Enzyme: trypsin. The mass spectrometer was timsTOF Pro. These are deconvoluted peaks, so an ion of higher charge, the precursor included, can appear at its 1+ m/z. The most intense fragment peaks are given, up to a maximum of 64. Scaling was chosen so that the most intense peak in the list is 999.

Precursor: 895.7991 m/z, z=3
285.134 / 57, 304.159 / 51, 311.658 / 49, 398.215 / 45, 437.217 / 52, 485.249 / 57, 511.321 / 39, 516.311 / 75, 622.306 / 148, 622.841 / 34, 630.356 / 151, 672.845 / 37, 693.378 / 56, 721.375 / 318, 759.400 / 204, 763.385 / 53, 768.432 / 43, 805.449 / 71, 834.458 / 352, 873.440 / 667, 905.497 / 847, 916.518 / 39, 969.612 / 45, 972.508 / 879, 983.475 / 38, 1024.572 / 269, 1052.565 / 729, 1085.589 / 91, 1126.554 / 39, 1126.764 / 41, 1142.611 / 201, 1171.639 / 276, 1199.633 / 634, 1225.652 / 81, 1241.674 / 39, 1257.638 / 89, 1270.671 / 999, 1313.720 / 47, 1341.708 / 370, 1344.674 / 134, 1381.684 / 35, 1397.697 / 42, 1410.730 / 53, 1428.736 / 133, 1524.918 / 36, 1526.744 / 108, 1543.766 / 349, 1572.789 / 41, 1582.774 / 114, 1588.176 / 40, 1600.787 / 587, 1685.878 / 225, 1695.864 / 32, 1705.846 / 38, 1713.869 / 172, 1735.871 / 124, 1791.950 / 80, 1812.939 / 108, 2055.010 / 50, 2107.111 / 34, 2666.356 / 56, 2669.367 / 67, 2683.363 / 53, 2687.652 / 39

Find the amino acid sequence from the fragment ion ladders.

The precursor ion at m/z 895.7991 carries charge 3+, so its neutral mass is 2684.375 Da.

y ions, from the C-terminus, starting at water plus a proton (19.018):
y2 304.159: +285.141 = a gap that may be E + R, or V + W (this step gives no order)
y4 516.311: +212.152 = a gap that may be L/I + V (this step gives no order)
y5 630.356: +114.045 = N
y6 759.400: +129.044 = E
y7 873.440: +114.040 = N
y8 972.508: +99.068 = V
y9 1085.589: +113.081 = L/I
y10 1142.611: +57.022 = G
y11 1257.638: +115.027 = D
y12 1344.674: +87.036 = S
From: last y ion; to: whole peptide (MH+); difference: 1340.71 = a gap, not read here

For the b series, read from the N-terminus and start from a proton (1.007):
b2 285.134: +284.127 = a gap that may be F + H (this step gives no order)
b3 398.215: +113.081 = L/I
b4 485.249: +87.034 = S
b5 622.306: +137.057 = H
b6 721.375: +99.069 = V
b7 834.458: +113.083 = L/I
b8 905.497: +71.039 = A
b9 1052.565: +147.068 = F
b10 1199.633: +147.068 = F
b11 1270.671: +71.038 = A
b12 1341.708: +71.037 = A
b13 1428.736: +87.028 = S
b14 1543.766: +115.030 = D
b15 1600.787: +57.021 = G
b16 1713.869: +113.082 = L/I
b17 1812.939: +99.070 = V

That gives [284.127]LSHVLAFFAASDGLVNEN[212.152][285.141]; these steps do not settle the rest. Read L as L or I.

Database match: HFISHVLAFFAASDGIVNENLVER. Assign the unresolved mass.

HF accounts for the 284.127 gap (calc. 284.127).
LV accounts for the 212.152 gap (calc. 212.152).
ER accounts for the 285.141 gap (calc. 285.144).
Calculated mass 2684.371 Da; observed 2684.375 Da.

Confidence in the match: almost certain
Identified fragments: [(285.134, "b2"), (304.159, "y2"), (311.658, "b5++"), (398.215, "b3"), (437.217, "internal AFFA"), (485.249, "b4"), (516.311, "y4"), (622.306, "b5"), (630.356, "y5"), (672.845, "y12++"), (693.378, "a6"), (721.375, "b6"), (759.400, "y6"), (763.385, "b14-H2O++"), (834.458, "b7"), (873.440, "y7"), (905.497, "b8"), (972.508, "y8"), (1024.572, "a9"), (1052.565, "b9"), (1085.589, "y9"), (1142.611, "y10"), (1171.639, "a10"), (1199.633, "b10"), (1257.638, "y11"), (1270.671, "b11"), (1313.720, "a12"), (1341.708, "b12"), (1344.674, "y12"), (1397.697, "y13-H2O"), (1410.730, "b13-H2O"), (1428.736, "b13"), (1543.766, "b14"), (1572.789, "a15"), (1582.774, "b15-H2O"), (1600.787, "b15"), (1685.878, "a16"), (1695.864, "b16-H2O"), (1713.869, "b16"), (1812.939, "b17")]